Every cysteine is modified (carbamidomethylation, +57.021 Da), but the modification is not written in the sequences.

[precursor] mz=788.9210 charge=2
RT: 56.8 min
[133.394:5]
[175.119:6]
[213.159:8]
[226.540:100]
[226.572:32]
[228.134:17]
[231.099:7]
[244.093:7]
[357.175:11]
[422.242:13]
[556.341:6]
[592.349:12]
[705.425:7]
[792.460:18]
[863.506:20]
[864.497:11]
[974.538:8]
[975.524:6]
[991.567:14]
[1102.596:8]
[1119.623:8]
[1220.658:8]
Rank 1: INETQQASLGLFQK, almost certain, 99%
Modifications: none | Elemental formula: C69H113N19O23 | Theoretical neutral mass: 1575.8257 Da | Precursor error: +1.1 ppm | Intensity explained: 48% | Backbone bonds with an ion: 9 of 13 | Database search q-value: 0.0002 | Protein match: Iron-sulfur cluster biogenesis chaperone, mitochondrial (FOMPIDRAFT_1044710, S8G810) | Precursor neutral mass: 1575.827 Da | Order not fixed by the main ion series: I1-N2, G10-L11, F12-K14
Peak annotations: y3 at 422.242; y5 at 592.349; y6 at 705.425; y7 at 792.460; y8 at 863.506; y9 at 991.567; y10 at 1119.623; y11 at 1220.658; b2 at 228.134; b3 at 357.175; y9-NH3 at 974.538; y10-NH3 at 1102.596; int ET at 231.099; int NE at 244.093

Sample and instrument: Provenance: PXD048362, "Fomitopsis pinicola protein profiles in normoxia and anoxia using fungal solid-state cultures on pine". Organism of origin: Fomitopsis pinicola. Digested with trypsin. The experiment used Orbitrap Exploris 480 as its mass spectrometer.